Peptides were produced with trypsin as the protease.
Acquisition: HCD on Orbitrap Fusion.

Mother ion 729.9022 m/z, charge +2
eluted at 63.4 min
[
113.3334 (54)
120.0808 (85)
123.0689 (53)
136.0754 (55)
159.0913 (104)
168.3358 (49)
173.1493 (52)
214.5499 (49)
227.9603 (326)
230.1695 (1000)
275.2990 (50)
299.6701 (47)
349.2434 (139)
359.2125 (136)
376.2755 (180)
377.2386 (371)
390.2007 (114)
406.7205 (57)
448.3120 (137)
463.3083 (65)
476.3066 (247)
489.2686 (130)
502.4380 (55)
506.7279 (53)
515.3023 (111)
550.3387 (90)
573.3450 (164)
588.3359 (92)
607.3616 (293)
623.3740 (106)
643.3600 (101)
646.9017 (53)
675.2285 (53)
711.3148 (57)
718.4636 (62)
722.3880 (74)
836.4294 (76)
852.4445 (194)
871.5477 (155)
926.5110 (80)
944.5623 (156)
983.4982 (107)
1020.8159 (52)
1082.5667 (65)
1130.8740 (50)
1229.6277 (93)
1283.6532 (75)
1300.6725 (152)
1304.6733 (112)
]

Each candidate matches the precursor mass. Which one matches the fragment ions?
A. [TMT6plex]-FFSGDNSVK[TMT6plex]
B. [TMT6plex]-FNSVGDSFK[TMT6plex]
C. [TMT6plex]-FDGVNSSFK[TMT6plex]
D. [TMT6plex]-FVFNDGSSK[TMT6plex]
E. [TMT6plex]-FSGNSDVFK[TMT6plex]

D, i.e. [TMT6plex]-FVFNDGSSK[TMT6plex]. Looking at matched b and y ions, we get 3 for A, 3 for B, 3 for C, 12 for D and 3 for E.

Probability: 0.99
Ions assigned: 376.2755 y1 +K[TMT6plex] | 463.3083 y2 +S | 550.3387 y3 +S | 607.3616 y4 +G | 722.3880 y5 +D | 836.4294 y6 +N | 983.4982 y7 +F | 1082.5667 y8 +V | 377.2386 b1 +[TMT6plex]-F | 476.3066 b2 +V | 623.3740 b3 +F | 852.4445 b5 +ND | 349.2434 a1 | 448.3120 a2 | 120.0808 imm(F) | 230.1695 cleaved tag